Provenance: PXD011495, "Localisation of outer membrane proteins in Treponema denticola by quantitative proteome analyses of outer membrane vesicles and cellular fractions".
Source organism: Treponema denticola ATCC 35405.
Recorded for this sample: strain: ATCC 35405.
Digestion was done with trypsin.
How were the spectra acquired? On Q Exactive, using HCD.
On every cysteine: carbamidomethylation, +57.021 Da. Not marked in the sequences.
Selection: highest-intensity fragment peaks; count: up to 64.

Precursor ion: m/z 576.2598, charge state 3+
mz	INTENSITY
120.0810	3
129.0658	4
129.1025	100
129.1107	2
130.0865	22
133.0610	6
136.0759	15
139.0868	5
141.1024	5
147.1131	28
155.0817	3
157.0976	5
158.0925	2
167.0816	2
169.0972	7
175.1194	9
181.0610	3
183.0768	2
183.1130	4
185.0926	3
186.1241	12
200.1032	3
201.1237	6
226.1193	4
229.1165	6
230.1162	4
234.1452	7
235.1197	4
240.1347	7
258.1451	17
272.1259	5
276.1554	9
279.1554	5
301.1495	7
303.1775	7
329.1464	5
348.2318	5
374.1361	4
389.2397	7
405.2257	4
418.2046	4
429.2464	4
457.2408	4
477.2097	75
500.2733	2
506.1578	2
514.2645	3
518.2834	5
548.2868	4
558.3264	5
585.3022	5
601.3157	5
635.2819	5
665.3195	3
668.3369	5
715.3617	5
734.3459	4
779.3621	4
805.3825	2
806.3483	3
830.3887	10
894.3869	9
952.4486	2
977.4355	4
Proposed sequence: GKDGVGATM(ox)DNM(ox)ELEK, probability 0.99
Backbone bonds with an ion: 12 of 15
Species: Treponema denticola
Measured neutral mass: 1725.758 Da
Stretches of unproven order: G1-K2, G4-V5, T8-M9
Labelled peaks: 129.1025 (y1-18) | 147.1131 (y1) | 130.0865 (y1-17) | 258.1451 (y2-18) | 186.1241 (b2) | 830.3887 (y7-64) | 276.1554 (y2) | 894.3869 (y7) | 301.1495 (b3) | 169.0972 (b2-17) | 389.2397 (y3) | 715.3617 (y6-64) | 668.3369 (b8-18) | 518.2834 (y4) | 272.1259 (DGV internal) | 585.3022 (b7) | 329.1464 (DGVG internal) | 779.3621 (y6) | 230.1162 (GAT internal) | 457.2408 (b5) | 429.2464 (a5) | 665.3195 (y5) | 514.2645 (b6) | 500.2733 (y4-18) | 506.1578 (DNM(ox)E internal)